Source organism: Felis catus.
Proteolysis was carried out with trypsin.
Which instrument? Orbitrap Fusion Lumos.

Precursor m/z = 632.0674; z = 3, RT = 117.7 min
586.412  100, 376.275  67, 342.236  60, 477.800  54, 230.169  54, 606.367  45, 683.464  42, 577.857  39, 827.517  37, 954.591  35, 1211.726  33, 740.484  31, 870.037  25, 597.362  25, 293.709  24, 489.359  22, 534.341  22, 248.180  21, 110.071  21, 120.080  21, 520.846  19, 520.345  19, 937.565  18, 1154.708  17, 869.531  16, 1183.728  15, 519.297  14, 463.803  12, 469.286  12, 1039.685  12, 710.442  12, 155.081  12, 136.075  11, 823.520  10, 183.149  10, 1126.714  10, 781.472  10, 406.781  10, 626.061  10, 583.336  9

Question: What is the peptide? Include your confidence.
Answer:
  [+229.1629]-LREVLNISGPPLK[+229.1629]: 0.99

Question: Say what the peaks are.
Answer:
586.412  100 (y3), 376.275  67 (y1), 342.236  60 (y4^2), 477.800  54 (b6^2), 230.169  54 (intact tag), 606.367  45 (b9^2), 683.464  42 (y4), 577.857  39 (b8^2), 827.517  37 (y6), 954.591  35 (b6), 1211.726  33 (b9), 740.484  31 (y5), 870.037  25 (?), 597.362  25 (b9-H2O^2), 293.709  24 (y3^2), 489.359  22 (y2), 534.341  22 (b7^2), 248.180  21 (?), 110.071  21 (?), 120.080  21 (?), 520.846  19 (?), 520.345  19 (?), 937.565  18 (b6-NH3), 1154.708  17 (b8), 869.531  16 (?), 1183.728  15 (a9), 519.297  14 (?), 463.803  12 (?), 469.286  12 (b6-NH3^2), 1039.685  12 (?), 710.442  12 (b4-NH3), 155.081  12 (int. GP), 136.075  11 (?), 823.520  10 (b5-NH3), 183.149  10 (?), 1126.714  10 (a8), 781.472  10 (?), 406.781  10 (?), 626.061  10 (parent-H2O^3), 583.336  9 (?)

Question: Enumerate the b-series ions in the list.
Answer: b6, b7, b8 and b9.

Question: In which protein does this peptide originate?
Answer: Cytosol aminopeptidase (LAP3, A0ABI7ZES9), residues 67 to 79.